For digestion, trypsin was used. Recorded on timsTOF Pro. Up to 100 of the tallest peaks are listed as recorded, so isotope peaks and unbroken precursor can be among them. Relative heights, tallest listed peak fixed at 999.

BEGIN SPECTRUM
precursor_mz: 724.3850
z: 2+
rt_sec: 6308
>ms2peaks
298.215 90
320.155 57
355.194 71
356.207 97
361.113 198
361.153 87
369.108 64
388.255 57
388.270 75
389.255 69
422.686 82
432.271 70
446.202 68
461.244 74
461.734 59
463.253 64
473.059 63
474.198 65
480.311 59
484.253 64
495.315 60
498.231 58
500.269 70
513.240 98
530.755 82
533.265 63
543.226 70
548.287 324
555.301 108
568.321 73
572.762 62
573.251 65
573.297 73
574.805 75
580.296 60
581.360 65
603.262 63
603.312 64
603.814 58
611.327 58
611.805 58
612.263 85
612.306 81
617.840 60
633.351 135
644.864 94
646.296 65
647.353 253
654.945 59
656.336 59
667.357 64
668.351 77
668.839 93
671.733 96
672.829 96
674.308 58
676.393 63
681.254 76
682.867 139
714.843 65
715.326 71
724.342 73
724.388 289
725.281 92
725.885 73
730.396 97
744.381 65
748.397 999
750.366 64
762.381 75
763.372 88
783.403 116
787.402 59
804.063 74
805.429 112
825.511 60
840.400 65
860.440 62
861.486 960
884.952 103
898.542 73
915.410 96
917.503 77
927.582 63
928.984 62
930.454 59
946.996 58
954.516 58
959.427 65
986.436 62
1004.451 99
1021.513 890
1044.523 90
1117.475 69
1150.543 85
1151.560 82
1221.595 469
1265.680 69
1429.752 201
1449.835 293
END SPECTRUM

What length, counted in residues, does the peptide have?
It contains 13 residues.

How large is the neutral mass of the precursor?
Neutral mass = 2 × (m/z − 1.00728) = 1446.755 Da.

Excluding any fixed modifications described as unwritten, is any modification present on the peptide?
Yes, this peptide carries carbamidomethylation on C5 and carbamidomethylation on C9.

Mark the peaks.
y4 at 388.26, y5 at 548.29, y6 at 647.35, y7 at 748.40, y8 at 861.49, y9 at 1021.51, y11 at 1221.60, b3 at 298.22, y7-H2O at 730.40, b7-H2O at 783.40, precursor++ at 724.39, internal TVC[+57.0215] at 361.15, internal LAEC[+57.0215] at 474.20

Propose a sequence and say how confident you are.
LLAEC[+57.0215]ITVC[+57.0215]VAAK
Estimated probability: 0.99